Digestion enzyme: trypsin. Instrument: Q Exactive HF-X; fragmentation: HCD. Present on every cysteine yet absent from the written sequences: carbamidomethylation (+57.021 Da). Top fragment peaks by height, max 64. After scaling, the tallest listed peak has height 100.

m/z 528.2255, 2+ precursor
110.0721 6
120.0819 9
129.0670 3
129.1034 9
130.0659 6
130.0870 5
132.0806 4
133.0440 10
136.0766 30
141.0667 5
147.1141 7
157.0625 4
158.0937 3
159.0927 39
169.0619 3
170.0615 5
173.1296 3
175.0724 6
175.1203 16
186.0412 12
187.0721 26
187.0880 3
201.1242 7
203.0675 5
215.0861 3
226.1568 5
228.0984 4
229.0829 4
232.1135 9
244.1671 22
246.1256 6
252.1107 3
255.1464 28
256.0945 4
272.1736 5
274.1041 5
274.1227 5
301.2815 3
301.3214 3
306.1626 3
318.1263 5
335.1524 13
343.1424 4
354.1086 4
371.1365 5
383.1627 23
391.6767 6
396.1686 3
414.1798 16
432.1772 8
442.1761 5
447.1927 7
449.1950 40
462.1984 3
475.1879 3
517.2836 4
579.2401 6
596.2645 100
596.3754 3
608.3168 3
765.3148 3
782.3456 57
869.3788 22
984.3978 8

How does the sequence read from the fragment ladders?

Neutral mass 1054.436 Da (precursor m/z 528.2255, 2+).

For the y series, read from the C-terminus and start from water plus a proton (19.018):
y1 175.1203: +156.1025 = R
y2 335.1524: +160.0321 = C(+57.02)
y3 449.1950: +114.0426 = N
y4 596.2645: +147.0695 = F
y5 782.3456: +186.0811 = W
y6 869.3788: +87.0332 = S
y7 984.3978: +115.0190 = a mass that would fit D
Step from the final y ion to the whole peptide (MH+): 71.05 = A

Start at 1.007 (a proton) and follow the b series from the N-terminus:
b ion 187.0721: +186.0648 = a gap that could be W, or A + D, or E + G
b ion 274.1041: +87.0320 = S

Result: A[115.0190]SWFNCR, incomplete where a mass is shown.

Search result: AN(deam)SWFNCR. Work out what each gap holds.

- N(deam): calculated 115.027, observed 115.0190
Whole peptide: calculated 1054.429 Da, measured 1054.436.

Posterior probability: 99%
Interpreted peaks: 120.08 is Imm-F | 133.04 is Imm-C(cam) | 158.09 is y1-NH3 | 159.09 is Imm-W | 169.06 is b2-H2O | 175.07 is int(N(deam)S-CO) | 175.12 is y1 | 187.07 is b2 | 203.07 is int(N(deam)S) | 246.13 is int(SW-CO) | 256.09 is b3-H2O | 274.10 is b3 | 274.12 is int(SW) | 318.13 is y2-NH3 | 335.15 is y2 | 383.16 is y5-NH3²⁺ | 391.68 is y5²⁺ | 442.18 is b4-H2O | 449.20 is y3 | 579.24 is y4-NH3 | 596.26 is y4 | 765.31 is y5-NH3 | 782.35 is y5 | 869.38 is y6 | 984.40 is y7